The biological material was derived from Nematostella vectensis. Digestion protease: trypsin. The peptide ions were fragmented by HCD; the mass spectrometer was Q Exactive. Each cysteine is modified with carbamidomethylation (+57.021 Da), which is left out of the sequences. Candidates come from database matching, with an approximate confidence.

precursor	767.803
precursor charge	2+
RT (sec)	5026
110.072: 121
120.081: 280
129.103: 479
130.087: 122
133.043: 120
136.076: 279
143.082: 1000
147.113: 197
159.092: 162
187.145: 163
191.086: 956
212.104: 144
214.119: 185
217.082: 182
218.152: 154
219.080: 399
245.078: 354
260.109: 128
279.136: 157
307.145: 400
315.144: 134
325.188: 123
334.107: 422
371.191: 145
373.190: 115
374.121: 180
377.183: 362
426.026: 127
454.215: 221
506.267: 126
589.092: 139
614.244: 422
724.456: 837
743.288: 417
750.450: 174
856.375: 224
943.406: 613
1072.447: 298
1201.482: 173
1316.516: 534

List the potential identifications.
SMDEESLECFCK
ID confidence: 99%
Alternatives: nothing close

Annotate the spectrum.
a2 = 191.086 | y7 = 943.406 | y10 = 1316.516 | y1-H2O = 129.103 | b3 = 334.107 | y4 = 614.244 | y5 = 743.288 | y2 = 307.145 | b2 = 219.080 | DE internal = 245.078 | y8 = 1072.447 | immonium F = 120.081 | y6 = 856.375 | y3 = 454.215 | y1 = 147.113 | ES internal = 217.082 | DEE internal = 374.121 | y9 = 1201.482 | y1-NH3 = 130.087 | immonium C(cam) = 133.043

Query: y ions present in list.
y1, y2, y3, y4, y5, y6, y7, y8, y9 and y10.